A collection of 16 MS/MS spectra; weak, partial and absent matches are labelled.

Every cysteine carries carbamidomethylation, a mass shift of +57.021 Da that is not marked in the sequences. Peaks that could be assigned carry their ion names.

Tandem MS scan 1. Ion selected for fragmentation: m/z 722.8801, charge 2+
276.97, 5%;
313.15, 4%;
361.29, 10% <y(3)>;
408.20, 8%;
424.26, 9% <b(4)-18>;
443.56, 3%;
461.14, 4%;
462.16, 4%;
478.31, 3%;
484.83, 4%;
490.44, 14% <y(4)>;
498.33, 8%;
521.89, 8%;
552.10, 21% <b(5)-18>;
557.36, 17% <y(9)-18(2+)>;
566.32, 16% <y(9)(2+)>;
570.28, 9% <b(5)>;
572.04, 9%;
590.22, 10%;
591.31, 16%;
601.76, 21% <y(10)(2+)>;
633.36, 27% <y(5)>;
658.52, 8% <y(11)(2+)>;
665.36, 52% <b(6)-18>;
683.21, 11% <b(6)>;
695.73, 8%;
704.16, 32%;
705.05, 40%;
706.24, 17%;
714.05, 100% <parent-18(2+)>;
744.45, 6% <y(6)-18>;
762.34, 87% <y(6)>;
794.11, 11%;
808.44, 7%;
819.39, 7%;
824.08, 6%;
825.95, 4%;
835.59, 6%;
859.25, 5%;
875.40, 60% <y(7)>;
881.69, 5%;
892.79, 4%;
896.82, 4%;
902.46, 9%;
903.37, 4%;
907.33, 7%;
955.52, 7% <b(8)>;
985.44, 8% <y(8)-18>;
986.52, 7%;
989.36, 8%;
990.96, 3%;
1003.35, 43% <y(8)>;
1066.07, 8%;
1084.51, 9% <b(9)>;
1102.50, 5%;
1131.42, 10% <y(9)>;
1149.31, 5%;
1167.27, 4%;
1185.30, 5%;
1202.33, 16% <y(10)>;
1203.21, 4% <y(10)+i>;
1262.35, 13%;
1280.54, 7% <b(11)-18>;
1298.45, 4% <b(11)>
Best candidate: ELAQQIEE(me)ETIK - fair, 75%; else ELAQQIE(me)EETIK - speculative, 10%
The peaks do not settle the modification site.

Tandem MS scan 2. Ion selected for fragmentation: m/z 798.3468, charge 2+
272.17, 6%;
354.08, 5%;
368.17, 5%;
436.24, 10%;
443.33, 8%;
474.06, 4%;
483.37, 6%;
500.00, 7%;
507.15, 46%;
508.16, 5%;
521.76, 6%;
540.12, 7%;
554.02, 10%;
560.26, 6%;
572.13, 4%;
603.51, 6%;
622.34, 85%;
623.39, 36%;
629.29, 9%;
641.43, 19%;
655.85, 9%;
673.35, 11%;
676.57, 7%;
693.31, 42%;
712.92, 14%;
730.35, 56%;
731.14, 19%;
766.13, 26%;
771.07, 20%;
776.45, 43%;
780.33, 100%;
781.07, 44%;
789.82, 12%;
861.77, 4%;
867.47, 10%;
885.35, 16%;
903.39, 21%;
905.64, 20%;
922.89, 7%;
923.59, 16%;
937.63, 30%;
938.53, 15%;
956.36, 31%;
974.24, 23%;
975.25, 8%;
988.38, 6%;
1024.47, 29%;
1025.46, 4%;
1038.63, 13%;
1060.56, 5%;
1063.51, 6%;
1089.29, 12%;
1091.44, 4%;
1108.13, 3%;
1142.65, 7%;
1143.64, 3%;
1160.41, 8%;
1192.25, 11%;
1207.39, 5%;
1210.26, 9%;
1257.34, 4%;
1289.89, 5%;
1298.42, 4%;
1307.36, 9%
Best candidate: none found

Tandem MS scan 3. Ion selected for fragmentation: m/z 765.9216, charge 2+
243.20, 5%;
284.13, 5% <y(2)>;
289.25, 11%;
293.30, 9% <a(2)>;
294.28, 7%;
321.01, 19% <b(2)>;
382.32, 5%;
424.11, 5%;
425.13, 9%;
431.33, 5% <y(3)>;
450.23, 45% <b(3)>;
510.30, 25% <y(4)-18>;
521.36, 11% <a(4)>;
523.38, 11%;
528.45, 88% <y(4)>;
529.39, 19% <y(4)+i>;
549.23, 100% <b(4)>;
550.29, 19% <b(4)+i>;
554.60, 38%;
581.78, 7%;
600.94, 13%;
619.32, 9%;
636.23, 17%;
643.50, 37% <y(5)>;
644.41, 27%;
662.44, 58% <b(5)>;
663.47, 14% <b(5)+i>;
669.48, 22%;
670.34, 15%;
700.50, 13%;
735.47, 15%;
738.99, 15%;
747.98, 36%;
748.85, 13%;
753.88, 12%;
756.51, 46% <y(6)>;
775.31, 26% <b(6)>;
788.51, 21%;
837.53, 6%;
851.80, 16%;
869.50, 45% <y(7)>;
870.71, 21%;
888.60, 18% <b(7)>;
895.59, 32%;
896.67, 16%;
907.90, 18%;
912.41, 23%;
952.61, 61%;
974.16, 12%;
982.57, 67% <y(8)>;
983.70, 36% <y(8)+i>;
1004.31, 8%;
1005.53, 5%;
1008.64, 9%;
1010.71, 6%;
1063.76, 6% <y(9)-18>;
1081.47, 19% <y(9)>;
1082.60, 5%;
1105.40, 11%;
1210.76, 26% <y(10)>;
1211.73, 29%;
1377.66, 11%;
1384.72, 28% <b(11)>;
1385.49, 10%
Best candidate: (+26)-FFEVILIDPFHK - good, 85%; else another sequence or form - speculative, 15%
Mods: an acetaldehyde adduct on the N-terminus | Intensity explained: 55%

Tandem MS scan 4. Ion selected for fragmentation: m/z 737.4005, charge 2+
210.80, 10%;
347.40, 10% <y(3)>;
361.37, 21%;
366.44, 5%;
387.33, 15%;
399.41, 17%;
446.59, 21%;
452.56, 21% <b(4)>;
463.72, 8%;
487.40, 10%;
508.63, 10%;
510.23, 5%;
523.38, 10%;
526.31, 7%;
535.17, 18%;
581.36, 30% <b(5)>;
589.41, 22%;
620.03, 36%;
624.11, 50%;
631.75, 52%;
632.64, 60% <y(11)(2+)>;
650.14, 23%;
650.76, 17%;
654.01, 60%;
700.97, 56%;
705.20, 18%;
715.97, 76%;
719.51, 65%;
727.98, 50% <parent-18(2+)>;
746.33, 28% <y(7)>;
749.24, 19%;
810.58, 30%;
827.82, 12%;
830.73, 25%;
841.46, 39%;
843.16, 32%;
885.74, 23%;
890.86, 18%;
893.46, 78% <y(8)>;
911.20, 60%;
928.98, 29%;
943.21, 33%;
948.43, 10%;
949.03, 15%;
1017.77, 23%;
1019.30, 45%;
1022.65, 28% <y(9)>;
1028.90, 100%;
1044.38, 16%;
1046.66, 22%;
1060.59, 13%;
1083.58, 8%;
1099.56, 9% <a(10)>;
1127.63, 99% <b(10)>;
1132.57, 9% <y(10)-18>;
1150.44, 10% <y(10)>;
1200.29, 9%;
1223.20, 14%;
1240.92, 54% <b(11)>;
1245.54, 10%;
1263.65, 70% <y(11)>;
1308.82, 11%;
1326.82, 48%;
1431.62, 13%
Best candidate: (+26)-ALLQEFDNAVLSK - good, 90%
Mods: an acetaldehyde adduct on the N-terminus | Intensity explained: 30%

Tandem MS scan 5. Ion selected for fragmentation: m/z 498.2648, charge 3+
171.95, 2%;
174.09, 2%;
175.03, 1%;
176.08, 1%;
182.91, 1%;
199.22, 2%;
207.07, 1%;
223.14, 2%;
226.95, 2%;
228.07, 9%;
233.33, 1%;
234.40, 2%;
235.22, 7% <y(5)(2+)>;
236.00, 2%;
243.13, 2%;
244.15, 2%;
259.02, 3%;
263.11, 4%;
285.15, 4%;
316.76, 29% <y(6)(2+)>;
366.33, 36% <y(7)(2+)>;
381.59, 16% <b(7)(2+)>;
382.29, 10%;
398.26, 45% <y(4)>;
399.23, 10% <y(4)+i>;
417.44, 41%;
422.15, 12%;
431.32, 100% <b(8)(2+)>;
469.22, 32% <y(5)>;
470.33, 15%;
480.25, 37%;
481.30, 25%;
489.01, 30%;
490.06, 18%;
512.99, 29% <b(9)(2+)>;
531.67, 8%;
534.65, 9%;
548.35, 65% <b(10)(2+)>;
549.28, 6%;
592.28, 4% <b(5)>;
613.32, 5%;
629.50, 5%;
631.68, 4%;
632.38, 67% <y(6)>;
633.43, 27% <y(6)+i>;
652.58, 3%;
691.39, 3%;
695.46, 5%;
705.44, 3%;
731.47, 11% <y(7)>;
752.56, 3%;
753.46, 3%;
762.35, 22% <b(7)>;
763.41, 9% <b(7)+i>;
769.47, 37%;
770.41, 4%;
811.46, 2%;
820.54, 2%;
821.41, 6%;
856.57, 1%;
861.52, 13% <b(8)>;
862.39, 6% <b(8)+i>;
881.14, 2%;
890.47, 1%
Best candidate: SGKW(kyn)EGLVYAPPGK - speculative, 35%; else another sequence or form - fair, 65%

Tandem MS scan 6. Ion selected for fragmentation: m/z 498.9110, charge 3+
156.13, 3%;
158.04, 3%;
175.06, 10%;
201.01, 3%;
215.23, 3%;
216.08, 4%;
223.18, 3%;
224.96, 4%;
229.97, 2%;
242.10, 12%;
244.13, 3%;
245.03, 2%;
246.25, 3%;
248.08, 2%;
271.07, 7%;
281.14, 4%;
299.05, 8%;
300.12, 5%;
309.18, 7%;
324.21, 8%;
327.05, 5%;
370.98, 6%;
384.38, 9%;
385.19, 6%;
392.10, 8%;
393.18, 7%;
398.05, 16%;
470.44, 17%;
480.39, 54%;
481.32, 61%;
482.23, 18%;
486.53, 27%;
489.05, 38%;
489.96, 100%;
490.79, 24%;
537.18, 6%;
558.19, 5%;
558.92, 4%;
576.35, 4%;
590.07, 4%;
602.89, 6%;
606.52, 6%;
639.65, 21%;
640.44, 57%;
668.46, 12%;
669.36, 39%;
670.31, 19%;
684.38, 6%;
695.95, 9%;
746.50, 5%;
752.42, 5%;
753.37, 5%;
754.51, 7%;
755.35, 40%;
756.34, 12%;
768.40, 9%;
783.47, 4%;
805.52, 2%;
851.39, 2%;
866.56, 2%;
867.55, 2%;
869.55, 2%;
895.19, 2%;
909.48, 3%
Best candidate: no peptide assigned

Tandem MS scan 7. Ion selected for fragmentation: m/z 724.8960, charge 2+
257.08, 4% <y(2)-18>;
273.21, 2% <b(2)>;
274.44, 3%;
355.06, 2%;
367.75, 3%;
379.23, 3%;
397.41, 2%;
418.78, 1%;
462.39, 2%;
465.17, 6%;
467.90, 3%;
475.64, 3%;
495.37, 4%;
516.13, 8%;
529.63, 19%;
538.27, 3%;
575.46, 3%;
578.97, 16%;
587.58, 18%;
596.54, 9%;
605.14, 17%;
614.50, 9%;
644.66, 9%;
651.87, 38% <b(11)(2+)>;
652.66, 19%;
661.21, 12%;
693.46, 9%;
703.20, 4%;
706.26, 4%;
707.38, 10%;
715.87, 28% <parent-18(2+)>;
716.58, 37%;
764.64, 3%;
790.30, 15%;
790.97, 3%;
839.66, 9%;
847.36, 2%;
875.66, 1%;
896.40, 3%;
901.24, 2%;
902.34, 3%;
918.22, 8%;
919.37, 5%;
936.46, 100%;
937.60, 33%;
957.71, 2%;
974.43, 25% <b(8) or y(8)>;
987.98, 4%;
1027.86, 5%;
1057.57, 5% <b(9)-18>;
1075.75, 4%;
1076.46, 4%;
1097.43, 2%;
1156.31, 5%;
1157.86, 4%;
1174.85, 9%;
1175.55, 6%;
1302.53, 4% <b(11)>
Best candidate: (ac)-VMMAELEKTVKK - speculative, 35%; else M(ox)QVSKRMLAGGVR - speculative, 15%; else another sequence or form - tentative, 50%
Different peptides fit this precursor.

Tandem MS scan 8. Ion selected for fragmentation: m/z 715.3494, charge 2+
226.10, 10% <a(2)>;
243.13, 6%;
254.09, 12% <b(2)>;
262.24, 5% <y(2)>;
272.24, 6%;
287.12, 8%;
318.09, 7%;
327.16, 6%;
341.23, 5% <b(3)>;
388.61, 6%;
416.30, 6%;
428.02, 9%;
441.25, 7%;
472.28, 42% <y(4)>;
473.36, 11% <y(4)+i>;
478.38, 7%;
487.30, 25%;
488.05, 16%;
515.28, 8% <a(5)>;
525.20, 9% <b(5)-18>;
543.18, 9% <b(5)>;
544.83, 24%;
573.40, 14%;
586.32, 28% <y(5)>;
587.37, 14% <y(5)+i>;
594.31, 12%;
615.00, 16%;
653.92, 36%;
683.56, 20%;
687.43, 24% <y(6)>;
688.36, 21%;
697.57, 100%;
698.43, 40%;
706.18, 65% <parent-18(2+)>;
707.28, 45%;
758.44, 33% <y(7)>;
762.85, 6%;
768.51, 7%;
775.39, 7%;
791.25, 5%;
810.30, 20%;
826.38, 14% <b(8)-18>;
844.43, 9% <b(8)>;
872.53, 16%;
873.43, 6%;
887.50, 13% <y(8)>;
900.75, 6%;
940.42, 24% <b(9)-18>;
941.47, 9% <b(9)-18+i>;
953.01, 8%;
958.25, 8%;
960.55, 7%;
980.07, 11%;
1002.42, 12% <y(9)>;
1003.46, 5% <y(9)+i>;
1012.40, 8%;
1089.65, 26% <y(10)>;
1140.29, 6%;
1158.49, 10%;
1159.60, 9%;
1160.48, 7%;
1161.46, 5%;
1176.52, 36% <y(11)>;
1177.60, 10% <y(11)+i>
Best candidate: (+26)-NLSSDEATNPISR - fair, 80%; else another sequence or form - speculative, 20%

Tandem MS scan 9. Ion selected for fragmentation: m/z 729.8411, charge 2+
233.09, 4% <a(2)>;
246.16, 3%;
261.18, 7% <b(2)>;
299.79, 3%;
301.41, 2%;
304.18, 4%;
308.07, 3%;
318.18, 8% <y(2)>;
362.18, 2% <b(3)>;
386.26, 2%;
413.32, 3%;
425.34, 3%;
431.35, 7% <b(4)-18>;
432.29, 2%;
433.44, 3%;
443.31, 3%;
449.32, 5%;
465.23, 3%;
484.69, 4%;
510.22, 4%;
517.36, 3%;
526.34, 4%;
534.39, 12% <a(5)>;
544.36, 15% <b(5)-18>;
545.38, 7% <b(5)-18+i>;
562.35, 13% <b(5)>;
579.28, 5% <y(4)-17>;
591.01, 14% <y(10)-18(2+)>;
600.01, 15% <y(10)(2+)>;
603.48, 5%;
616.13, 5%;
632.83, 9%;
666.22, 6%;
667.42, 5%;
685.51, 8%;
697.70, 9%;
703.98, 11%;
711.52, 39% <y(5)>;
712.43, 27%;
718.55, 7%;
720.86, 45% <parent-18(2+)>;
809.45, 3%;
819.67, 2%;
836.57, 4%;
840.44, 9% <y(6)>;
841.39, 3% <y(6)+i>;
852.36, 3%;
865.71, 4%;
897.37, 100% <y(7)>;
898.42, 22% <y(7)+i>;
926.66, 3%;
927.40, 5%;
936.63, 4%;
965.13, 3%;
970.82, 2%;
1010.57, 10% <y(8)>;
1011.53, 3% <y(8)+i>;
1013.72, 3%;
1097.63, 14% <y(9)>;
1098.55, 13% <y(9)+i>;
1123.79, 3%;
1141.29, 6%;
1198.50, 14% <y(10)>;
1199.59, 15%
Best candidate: IFTSIGEDYDE(me)R - good, 85%; else another sequence or form - speculative, 15%
Mods: methylation on E11 | Intensity explained: 65%

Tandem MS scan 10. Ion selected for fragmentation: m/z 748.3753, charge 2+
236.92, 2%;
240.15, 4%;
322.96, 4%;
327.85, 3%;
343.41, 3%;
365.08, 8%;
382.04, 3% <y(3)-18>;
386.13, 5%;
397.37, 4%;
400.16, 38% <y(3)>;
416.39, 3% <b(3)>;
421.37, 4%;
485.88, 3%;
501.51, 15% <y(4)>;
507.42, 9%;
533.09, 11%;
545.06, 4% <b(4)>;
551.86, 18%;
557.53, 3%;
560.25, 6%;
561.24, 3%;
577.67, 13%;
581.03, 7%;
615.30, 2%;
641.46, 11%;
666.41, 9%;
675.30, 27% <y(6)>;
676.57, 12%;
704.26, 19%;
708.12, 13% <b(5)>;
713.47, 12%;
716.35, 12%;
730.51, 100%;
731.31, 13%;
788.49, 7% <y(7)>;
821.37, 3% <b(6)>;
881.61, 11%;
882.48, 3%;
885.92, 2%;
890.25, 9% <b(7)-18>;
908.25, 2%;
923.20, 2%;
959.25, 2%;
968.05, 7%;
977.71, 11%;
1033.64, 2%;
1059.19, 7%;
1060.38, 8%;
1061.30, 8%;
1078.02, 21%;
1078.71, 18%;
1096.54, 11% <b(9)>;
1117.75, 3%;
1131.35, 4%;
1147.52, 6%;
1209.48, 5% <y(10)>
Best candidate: (+26)-FLEEYLSSTPQR - good, 90%
Mods: an acetaldehyde adduct on the N-terminus | Intensity explained: 25%

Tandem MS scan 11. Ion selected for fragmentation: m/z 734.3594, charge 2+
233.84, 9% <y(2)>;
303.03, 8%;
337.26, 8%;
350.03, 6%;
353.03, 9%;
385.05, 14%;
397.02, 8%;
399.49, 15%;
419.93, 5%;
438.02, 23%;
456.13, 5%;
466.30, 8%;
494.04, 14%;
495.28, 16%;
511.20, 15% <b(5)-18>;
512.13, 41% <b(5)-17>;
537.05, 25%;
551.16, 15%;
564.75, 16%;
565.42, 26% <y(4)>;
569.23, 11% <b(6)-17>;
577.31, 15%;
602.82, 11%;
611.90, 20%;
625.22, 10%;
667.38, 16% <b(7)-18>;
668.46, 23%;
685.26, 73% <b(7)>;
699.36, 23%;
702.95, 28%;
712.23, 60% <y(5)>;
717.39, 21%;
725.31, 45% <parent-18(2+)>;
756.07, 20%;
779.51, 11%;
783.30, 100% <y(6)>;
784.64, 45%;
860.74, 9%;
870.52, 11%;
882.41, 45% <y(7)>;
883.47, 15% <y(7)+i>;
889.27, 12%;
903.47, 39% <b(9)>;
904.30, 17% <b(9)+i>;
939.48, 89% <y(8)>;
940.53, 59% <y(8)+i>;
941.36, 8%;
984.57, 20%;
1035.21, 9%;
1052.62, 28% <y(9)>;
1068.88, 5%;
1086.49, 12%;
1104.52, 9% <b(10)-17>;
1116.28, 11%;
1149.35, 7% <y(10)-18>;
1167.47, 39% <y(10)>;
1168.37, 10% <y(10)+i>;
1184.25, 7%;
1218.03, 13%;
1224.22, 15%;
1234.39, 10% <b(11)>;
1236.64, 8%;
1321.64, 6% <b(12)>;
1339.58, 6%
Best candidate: NGEDLGVAFW(diox)ISK - good, 90%
Mods: dioxidation on W10 | Intensity explained: 58%

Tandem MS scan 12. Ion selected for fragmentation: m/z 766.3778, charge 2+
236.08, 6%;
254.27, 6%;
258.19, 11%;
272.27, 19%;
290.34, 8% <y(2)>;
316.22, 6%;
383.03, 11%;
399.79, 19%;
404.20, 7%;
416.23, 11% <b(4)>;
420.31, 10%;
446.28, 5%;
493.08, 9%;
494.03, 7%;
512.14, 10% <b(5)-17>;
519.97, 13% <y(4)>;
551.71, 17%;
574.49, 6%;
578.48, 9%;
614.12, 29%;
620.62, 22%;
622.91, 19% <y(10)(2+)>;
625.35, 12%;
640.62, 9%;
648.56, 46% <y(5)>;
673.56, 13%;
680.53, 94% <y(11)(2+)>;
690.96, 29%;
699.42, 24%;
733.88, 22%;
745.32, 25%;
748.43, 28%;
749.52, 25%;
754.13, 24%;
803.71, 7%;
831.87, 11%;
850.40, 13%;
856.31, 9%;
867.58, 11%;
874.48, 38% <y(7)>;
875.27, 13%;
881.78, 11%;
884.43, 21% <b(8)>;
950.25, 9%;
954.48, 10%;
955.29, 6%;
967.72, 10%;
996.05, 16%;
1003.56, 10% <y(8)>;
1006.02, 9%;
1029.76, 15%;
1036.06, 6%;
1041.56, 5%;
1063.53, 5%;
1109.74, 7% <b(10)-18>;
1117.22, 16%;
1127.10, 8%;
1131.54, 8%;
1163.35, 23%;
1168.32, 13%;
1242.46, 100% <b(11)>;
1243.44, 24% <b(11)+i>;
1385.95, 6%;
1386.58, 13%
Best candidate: GDDQLELIKDDE(me)K - good, 90%
Mods: methylation on E12 | Intensity explained: 38%

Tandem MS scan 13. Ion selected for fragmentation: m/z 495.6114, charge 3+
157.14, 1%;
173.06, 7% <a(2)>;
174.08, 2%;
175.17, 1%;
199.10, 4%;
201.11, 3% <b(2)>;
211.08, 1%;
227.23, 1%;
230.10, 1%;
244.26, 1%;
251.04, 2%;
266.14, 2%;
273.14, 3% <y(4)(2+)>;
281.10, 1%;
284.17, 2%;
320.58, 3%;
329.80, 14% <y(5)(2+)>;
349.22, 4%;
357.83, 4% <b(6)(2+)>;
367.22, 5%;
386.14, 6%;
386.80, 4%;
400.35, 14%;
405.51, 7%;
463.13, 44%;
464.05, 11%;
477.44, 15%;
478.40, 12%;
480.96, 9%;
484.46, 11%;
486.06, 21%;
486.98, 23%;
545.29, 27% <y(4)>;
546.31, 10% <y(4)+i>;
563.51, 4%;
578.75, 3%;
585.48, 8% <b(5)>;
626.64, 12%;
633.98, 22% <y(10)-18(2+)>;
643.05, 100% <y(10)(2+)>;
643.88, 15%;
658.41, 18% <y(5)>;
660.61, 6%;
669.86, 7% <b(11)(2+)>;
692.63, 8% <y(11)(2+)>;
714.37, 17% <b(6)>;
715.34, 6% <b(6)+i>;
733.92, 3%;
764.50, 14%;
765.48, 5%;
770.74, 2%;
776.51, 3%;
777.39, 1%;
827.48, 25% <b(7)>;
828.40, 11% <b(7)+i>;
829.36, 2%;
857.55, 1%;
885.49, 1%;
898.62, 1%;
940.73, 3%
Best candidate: TVLRDEIIAW(kyn)HK - good, 90%
Mods: oxidation to kynurenine on W10 | Intensity explained: 51%

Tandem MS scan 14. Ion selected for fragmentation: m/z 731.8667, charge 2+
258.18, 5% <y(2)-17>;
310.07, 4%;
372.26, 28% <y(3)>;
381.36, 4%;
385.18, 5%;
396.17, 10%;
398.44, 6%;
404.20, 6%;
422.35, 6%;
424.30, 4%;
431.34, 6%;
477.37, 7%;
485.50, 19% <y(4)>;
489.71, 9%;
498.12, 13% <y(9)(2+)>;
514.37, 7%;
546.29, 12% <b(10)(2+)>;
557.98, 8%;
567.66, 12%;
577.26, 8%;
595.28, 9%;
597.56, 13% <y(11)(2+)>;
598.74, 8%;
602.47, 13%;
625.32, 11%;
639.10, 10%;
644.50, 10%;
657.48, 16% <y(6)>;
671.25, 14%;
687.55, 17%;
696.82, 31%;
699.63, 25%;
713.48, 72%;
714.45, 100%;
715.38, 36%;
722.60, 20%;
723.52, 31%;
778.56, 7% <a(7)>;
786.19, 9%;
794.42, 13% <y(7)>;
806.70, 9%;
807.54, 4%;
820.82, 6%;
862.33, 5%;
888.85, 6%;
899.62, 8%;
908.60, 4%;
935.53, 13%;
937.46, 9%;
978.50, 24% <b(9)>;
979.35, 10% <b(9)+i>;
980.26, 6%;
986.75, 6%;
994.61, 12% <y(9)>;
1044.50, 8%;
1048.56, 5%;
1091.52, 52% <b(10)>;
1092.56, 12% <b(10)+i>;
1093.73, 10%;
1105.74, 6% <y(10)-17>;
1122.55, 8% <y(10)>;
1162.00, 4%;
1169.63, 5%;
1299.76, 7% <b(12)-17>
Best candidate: (+26)-QDAQSLHGDIPQK - good, 85%; else another sequence or form - speculative, 15%
Mods: an acetaldehyde adduct on the N-terminus | Intensity explained: 29%

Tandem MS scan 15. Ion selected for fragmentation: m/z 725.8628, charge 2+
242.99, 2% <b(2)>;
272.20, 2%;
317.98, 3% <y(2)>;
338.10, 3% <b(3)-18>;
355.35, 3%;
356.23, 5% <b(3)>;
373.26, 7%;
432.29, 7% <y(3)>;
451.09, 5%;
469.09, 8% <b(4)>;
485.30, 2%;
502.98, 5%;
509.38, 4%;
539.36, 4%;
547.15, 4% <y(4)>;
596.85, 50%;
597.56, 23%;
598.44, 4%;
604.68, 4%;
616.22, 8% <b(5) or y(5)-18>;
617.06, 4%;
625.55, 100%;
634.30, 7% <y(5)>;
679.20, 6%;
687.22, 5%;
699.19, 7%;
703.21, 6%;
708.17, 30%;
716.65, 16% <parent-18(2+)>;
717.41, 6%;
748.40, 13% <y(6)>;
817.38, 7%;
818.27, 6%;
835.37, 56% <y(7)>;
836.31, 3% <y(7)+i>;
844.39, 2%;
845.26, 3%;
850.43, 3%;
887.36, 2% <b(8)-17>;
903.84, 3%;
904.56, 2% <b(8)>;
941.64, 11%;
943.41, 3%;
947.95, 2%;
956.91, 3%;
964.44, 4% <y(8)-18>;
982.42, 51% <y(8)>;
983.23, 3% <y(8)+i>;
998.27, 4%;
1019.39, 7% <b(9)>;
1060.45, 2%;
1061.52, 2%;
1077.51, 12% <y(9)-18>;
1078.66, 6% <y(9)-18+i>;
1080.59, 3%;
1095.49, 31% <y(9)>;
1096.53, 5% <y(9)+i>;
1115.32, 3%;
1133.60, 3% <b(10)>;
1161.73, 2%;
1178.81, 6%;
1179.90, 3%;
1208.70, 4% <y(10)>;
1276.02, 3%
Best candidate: ELILFSNSDNE(me)R - good, 90%
Mods: methylation on E11 | Intensity explained: 43%

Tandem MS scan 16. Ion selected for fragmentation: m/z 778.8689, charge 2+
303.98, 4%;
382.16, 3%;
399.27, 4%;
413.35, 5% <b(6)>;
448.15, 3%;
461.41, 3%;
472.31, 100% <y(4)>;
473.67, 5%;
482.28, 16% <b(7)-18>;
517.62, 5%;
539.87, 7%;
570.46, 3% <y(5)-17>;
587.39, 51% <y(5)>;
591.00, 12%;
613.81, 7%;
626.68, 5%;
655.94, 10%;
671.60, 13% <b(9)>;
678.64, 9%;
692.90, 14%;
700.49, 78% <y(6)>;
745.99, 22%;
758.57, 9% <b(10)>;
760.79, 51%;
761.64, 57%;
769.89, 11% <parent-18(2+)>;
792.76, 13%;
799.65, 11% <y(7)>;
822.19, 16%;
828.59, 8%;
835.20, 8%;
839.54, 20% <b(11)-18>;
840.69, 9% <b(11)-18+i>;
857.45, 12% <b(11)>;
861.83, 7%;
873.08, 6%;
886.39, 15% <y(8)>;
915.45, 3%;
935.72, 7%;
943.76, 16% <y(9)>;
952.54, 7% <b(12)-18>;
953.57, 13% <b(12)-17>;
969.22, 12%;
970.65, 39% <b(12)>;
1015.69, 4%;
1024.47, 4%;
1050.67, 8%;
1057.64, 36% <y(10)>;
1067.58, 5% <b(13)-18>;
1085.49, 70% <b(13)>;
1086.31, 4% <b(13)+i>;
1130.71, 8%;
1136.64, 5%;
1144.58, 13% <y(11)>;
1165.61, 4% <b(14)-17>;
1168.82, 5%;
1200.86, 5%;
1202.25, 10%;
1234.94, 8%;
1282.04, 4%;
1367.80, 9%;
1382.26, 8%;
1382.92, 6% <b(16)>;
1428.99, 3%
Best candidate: (+26)-SGGGAGSNGSVLDPAER - good, 85%; else another sequence or form - speculative, 15%
Mods: an acetaldehyde adduct on the N-terminus | Intensity explained: 60%

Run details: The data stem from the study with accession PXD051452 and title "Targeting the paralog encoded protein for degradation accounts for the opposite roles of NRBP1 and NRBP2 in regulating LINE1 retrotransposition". Species sampled: Homo sapiens. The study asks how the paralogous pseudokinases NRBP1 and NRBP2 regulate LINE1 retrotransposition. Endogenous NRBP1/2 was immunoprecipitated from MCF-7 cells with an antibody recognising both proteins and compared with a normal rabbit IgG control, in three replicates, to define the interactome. Digested with trypsin. Fragment m/z values are accurate only to about 0.5.